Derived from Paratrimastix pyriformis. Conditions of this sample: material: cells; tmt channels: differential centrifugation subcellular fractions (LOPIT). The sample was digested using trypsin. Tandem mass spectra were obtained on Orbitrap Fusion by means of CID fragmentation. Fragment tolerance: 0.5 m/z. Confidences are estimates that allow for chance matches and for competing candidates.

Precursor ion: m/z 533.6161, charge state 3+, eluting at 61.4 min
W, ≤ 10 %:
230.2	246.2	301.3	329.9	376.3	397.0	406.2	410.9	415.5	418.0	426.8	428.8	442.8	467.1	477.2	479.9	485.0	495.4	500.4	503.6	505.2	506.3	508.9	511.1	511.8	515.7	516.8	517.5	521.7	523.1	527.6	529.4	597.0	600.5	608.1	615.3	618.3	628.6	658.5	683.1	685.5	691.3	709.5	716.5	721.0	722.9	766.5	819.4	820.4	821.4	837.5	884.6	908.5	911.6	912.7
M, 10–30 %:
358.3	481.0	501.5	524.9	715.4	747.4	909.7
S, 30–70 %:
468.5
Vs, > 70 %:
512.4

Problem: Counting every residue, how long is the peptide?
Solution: It contains 12 residues.

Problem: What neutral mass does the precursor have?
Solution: M = (m/z − 1.00728) × 3 = 1597.826 Da.

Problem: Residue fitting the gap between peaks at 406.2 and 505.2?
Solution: The step is 99.0; valine (V) has residue mass 99.1 and matches it.

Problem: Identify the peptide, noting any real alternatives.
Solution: [TMT6plex]-IGEAM[Oxidation]HPLVC[Carbamidomethyl]AR
Certainty: near certain

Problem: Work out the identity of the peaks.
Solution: 715.4 y6; 501.5 a3; 358.3 y6 2+; 747.4 b5; 442.8 b6 2+; 505.2 y4; 716.5 y6 M+1; 884.6 b6; 500.4 y8 2+; 426.8 y7 2+; 618.3 y5; 246.2 y2; 406.2 y3; 529.4 b3

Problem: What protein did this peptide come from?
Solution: Short chain dehydrogenase (PAPYR_3278, A0ABQ8UN79), residues 244 to 255.

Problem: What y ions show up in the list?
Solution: y2, y3, y4, y5, y6, y7 and y8.

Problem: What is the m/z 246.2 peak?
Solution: m/z 246.2 is labelled y2, which refers to the last 2 residues (AR), charge 1+.